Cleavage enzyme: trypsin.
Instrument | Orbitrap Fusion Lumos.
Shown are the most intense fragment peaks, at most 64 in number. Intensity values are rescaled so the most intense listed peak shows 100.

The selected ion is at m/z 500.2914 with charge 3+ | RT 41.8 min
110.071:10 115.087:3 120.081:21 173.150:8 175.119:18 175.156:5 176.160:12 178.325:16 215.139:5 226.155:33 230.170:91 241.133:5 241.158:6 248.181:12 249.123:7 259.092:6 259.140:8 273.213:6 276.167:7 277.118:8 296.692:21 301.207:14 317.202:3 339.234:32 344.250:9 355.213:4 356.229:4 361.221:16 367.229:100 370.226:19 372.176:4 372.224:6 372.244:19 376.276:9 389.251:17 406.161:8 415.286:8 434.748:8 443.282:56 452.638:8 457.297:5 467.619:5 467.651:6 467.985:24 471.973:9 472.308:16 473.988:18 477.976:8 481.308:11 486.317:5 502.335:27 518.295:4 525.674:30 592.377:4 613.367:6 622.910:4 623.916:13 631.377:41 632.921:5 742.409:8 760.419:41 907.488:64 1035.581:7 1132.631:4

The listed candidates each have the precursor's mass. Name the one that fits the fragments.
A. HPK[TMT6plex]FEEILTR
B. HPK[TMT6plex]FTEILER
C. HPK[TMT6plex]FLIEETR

Option A.

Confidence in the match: almost certain
Assignments:
110.071 imm(H)
120.081 imm(F)
175.119 y1
230.170 tag ion
259.140 y2-17
276.167 y2
296.692 b3^2
361.221 b4-18^2
370.226 b4^2
372.176 int EEI
372.224 y3-17
389.251 y3
406.161 int FEE
434.748 b5^2
502.335 y4
592.377 b3
613.367 y5-18
631.377 y5
742.409 y6-18
760.419 y6
907.488 y7